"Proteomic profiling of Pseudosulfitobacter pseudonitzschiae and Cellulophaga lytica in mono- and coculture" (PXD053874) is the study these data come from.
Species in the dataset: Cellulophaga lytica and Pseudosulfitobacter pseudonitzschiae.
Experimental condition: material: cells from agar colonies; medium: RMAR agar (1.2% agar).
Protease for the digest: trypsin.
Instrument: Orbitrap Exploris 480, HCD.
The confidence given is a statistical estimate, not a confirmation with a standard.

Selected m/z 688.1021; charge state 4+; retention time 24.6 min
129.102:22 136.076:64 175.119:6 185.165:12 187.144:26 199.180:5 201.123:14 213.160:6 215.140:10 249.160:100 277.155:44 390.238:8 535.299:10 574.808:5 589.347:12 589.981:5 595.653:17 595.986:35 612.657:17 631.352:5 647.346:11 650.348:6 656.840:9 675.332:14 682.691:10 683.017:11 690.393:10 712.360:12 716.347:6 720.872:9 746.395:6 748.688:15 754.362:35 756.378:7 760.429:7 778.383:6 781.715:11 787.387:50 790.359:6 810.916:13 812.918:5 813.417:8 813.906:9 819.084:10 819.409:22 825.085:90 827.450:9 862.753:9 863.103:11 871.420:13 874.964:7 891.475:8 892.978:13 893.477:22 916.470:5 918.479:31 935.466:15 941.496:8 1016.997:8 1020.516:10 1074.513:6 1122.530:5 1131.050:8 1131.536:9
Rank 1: YIIVNNYKDADQGADKNHTGFLPR
Match probability: 0.99
Mods: none; Formula: C122H185N35O38; Intensity explained: 55%; Backbone bonds with an ion: 17 of 23; Source protein: DUF2723 domain-containing protein (Celly_1849, F0RCH5); Taxon: Cellulophaga lytica; Neutral mass: 2748.379 Da; Order taken from the database: Y1-I2, G13-D15, G20-P23
Labelled peaks:
  175.119 y1
  589.347 y5
  690.393 y6
  827.450 y7
  941.496 y8
  535.299 y9^2+
  656.840 y12^2+
  720.872 y13^2+
  778.383 y14^2+
  813.906 y15^2+
  871.420 y16^2+
  935.466 y17^2+
  1016.997 y18^2+
  716.347 y19^3+
  1131.050 y20^2+
  754.362 y20^3+
  787.387 y21^3+
  825.085 y22^3+
  277.155 b2
  390.238 b3
  712.360 y13-17^2+
  1122.530 y20-17^2+
  249.160 a2
  185.165 int IV-28
  213.160 int IV
  136.076 Y immonium